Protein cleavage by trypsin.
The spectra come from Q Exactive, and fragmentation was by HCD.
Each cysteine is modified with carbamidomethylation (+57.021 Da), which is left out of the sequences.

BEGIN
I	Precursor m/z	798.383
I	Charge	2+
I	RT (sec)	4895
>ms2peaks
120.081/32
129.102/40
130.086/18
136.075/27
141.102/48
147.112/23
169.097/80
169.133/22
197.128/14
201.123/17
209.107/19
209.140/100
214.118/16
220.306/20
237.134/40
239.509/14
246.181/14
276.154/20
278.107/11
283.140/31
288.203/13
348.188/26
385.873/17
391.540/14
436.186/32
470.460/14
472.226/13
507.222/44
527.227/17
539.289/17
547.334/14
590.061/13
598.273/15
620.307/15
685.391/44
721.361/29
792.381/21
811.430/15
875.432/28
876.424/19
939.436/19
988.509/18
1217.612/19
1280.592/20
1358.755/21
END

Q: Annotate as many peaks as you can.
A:
* 169.097 = b2
* 141.102 = a2
* 507.222 = y4
* 129.102 = y1-H2O
* 120.081 = immonium F
* 436.186 = y3
* 721.361 = y6
* 875.432 = y8-CH4SO
* 147.112 = y1
* 792.381 = y7
* 1280.592 = y12
* 276.154 = y2
* 939.436 = y8
* 130.086 = y1-NH3
* 988.509 = y9-CH4SO
* 527.227 = b6-NH3
* 620.307 = y5

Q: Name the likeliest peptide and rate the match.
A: PAFGGNLM[Oxidation]ATIACEK
Estimated confidence: firm

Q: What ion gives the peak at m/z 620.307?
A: The signal at m/z 620.307 is annotated y5: the last 5 residues (IACEK), charge 1+.